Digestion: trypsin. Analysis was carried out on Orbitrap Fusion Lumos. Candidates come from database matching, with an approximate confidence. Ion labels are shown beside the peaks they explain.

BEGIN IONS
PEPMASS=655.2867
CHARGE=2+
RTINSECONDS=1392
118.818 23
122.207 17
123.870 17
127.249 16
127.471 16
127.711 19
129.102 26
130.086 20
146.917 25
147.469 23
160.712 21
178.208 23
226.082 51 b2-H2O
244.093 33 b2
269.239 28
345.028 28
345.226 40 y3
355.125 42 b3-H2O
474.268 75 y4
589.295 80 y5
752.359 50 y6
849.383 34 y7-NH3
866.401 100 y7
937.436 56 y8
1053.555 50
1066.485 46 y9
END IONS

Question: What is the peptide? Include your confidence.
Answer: ENEANYDEGLR
Certainty: 0.99